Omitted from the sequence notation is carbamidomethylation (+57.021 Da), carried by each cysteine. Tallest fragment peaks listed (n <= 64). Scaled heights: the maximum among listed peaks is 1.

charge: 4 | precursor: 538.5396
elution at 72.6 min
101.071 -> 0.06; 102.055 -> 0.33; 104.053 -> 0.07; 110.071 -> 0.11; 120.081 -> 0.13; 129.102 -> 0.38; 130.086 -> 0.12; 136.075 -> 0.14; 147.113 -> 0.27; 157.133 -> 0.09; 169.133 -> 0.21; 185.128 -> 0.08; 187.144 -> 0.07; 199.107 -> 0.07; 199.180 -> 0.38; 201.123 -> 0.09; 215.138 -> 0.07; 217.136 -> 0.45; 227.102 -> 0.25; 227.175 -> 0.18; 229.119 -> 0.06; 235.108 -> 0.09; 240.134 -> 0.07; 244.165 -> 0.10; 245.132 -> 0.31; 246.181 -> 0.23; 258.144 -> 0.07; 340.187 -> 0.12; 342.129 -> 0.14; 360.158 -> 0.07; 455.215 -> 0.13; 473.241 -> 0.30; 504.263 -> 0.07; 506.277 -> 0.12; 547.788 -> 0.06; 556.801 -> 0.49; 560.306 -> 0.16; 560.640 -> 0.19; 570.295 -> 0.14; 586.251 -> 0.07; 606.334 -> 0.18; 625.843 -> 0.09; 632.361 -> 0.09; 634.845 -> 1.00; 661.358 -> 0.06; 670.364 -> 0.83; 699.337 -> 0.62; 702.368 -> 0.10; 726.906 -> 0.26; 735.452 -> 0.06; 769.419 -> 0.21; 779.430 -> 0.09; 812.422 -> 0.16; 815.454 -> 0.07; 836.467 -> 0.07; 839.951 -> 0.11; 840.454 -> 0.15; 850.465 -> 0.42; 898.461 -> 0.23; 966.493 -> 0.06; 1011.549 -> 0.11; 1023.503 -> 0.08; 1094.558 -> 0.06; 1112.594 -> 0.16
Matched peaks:
- y1 +K, 147.113
- y2 +V, 246.181
- y4 +EE, 504.263
- y5 +K, 632.361
- y6 +H, 769.419
- y7 +E, 898.461
- y8 +I, 1011.549
- y8^2+, 506.277
- y9 +T, 1112.594
- y9^2+, 556.801
- y10^2+ +V, 606.334
- y11^2+ +G, 634.845
- y12^2+ +A, 670.364
- y13^2+ +L, 726.906
- y15^2+ +PE, 839.951
- y15^3+, 560.306
- b2 +IM, 245.132
- b4 +ID, 473.241
- b5 +P, 570.295
- b6 +E, 699.337
- b7 +L, 812.422
- y1-18, 129.102
- y1-17, 130.086
- y11-18^2+, 625.843
- y12-18^2+, 661.358
- a2, 217.136
- internal LA-28, 157.133
- internal LA, 185.128
- internal TI-28, 187.144
- internal PE-28, 199.107
- internal VT, 201.123
- internal TI, 215.138
- internal PE, 227.102
- internal ID, 229.119
- internal KE-18, 240.134
- internal KE, 258.144
- internal PEL, 340.187
- internal DPE, 342.129
- internal MID, 360.158
- internal IDPE, 455.215
- Imm-E, 102.055
- Imm-M, 104.053
- Imm-H, 110.071
- y15^3+ isotope, 560.640
- y15^2+ isotope, 840.454
Top hit: IMIDPELAGVTIEHKEEVK, 0.50 / IMIDPELAGVTLEHKEEVK, 0.50
I/L variants: identical fragment masses.
Neutral mass: 2150.129 Da

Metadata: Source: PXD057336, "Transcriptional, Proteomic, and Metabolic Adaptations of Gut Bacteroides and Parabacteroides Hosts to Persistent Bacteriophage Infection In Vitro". Cleaved with trypsin. Data were collected with HCD fragmentation on Orbitrap Exploris 480.